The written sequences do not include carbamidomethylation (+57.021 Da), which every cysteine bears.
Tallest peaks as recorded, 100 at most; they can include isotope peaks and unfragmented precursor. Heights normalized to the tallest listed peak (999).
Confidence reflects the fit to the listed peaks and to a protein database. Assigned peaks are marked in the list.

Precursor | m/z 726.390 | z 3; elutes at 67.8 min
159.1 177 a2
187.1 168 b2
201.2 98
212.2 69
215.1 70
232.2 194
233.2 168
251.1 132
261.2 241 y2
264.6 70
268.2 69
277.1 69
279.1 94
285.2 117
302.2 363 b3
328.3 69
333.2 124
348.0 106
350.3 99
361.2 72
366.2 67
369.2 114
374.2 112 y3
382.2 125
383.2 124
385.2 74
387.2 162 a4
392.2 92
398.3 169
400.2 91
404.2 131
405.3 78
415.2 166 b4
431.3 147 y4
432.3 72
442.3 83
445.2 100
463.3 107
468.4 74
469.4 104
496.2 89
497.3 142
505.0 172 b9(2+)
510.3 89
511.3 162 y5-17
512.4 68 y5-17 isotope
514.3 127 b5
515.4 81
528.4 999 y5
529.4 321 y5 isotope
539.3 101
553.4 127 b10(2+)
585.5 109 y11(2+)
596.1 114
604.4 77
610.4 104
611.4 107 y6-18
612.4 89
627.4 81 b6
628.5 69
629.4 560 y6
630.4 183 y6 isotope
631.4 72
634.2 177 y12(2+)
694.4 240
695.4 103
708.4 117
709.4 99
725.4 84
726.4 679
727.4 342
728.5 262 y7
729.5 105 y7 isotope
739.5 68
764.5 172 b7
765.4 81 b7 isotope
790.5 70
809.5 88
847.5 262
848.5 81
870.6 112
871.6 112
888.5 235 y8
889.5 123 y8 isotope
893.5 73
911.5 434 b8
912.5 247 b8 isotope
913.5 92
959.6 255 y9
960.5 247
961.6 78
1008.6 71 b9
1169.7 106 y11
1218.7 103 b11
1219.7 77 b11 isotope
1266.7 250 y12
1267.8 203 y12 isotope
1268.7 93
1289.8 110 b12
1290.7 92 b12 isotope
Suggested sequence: ADDLVIHFPPLACVTPGLNK - 99%
Modifications: only the fixed ones; Elemental formula: C99H157N25O28S; Calculated monoisotopic mass: 2176.1351 Da; Explained intensity: 51%; Cleavages seen: 17 of 19; Organism: Trypanosoma brucei; Observed mass: 2176.148 Da; Stretches of unproven order: A1-D2, N19-K20

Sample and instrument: The sample was sourced from Trypanosoma brucei. Recorded for this sample: strain: procyclic form 29-13; material: mitochondrial extract; extract: streptavidin pulldown of biotinylated proteins; genotype: RESC6-TurboID, RESC14 RNAi. Proteolytic enzyme: trypsin. Which instrument and fragmentation? Orbitrap Fusion Lumos and HCD. Low-resolution MS/MS; allow 0.5 m/z on fragment masses.